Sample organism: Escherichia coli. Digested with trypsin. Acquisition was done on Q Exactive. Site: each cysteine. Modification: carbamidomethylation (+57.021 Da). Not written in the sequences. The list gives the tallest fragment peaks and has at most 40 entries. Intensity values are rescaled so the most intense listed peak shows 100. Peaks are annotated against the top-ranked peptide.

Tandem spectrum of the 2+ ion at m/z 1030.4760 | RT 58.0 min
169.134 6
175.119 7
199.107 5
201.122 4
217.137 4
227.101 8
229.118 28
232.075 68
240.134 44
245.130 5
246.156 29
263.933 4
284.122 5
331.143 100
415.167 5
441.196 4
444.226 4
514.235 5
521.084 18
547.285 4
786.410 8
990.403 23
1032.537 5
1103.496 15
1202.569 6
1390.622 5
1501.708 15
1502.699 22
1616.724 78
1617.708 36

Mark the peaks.
175.119 is y1, 246.156 is y2, 990.403 is y9, 1103.496 is y10, 1202.569 is y11, 1390.622 is y13, 1616.724 is y15, 232.075 is b2, 331.143 is b3, 444.226 is b4, 199.107 is internal PE-CO, 227.101 is internal PE, 284.122 is internal PEG, 415.167 is internal PEGM, 514.235 is internal PEGMV

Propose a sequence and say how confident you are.
ACVIPEGMVIGENAEEDAR, probability 99%

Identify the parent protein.
Glucose-1-phosphate adenylyltransferase (glgC, P0A6V3), residues 387 to 405.

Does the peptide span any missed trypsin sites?
None.

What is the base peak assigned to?
m/z 331.143 is due to b3, that is, the first 3 residues (ACV), charge 1+.

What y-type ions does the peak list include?
y1, y2, y9, y10, y11, y13 and y15.